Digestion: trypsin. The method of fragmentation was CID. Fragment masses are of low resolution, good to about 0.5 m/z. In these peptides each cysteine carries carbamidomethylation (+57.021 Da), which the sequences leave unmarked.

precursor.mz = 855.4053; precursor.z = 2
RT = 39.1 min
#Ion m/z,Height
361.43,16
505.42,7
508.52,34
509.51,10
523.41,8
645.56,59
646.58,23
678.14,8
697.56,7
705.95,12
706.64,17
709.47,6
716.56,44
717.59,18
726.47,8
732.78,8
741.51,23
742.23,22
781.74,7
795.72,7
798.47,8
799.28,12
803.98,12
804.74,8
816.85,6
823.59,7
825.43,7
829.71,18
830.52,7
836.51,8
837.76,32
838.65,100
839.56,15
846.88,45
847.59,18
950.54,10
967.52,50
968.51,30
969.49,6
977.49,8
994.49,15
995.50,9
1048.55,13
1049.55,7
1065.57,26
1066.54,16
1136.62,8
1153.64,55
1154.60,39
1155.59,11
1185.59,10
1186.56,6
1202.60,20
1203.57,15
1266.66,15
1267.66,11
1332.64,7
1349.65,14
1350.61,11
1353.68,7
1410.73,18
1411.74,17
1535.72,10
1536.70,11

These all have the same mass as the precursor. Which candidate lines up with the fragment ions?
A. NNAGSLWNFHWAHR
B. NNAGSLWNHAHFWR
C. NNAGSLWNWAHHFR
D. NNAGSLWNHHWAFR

(B)
Ion types: b and y; matched: 10 for A, 17 for B, 9 for C and 11 for D.

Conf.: high
Peak identities: 361.43 y2 | 508.52 y3 | 509.51 y3 isotope | 645.56 y4 | 646.58 y4 isotope | 705.95 y11++ | 716.56 y5 | 717.59 y5 isotope | 726.47 b7-NH3 | 741.51 y12++ | 798.47 y13++ | 836.51 y6-NH3 | 846.88 p-H2O++ | 950.54 y7-NH3 | 967.52 y7 | 968.51 y7 isotope | 977.49 b9-NH3 | 994.49 b9 | 995.50 b9 isotope | 1048.55 b10-NH3 | 1049.55 b10-NH3 isotope | 1065.57 b10 | 1066.54 b10 isotope | 1136.62 y8-NH3 | 1153.64 y8 | 1154.60 y8 isotope | 1185.59 b11-NH3 | 1186.56 b11-NH3 isotope | 1202.60 b11 | 1203.57 b11 isotope | 1266.66 y9 | 1267.66 y9 isotope | 1332.64 b12-NH3 | 1349.65 b12 | 1350.61 b12 isotope | 1353.68 y10 | 1410.73 y11 | 1411.74 y11 isotope | 1535.72 b13 | 1536.70 b13 isotope